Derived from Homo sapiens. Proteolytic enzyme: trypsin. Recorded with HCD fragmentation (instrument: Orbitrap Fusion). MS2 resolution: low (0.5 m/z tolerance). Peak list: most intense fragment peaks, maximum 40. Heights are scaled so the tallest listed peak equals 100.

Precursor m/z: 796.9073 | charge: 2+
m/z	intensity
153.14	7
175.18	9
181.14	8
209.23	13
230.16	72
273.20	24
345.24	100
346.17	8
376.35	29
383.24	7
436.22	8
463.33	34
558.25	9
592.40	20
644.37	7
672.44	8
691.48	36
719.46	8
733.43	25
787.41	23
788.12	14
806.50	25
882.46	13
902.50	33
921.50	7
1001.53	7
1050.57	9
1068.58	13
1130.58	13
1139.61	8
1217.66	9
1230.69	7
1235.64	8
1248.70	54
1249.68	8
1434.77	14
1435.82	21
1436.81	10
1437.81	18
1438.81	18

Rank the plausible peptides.
(+229.16)-DPTEDDVESK(+229.16) (secure)

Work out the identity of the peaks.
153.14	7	unknown
175.18	9	unknown
181.14	8	unknown
209.23	13	unknown
230.16	72	unknown
273.20	24	unknown
345.24	100	b1
346.17	8	unknown
376.35	29	y1
383.24	7	unknown
436.22	8	unknown
463.33	34	y2
558.25	9	unknown
592.40	20	y3
644.37	7	a4
672.44	8	b4
691.48	36	y4
719.46	8	unknown
733.43	25	unknown
787.41	23	b5
788.12	14	p-H2O^2+
806.50	25	y5
882.46	13	unknown
902.50	33	b6
921.50	7	y6
1001.53	7	b7
1050.57	9	y7
1068.58	13	unknown
1130.58	13	b8
1139.61	8	unknown
1217.66	9	b9
1230.69	7	y9-H2O
1235.64	8	unknown
1248.70	54	y9
1249.68	8	y9 iso1
1434.77	14	unknown
1435.82	21	unknown
1436.81	10	unknown
1437.81	18	unknown
1438.81	18	unknown

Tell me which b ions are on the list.
b1, b4, b5, b6, b7, b8 and b9.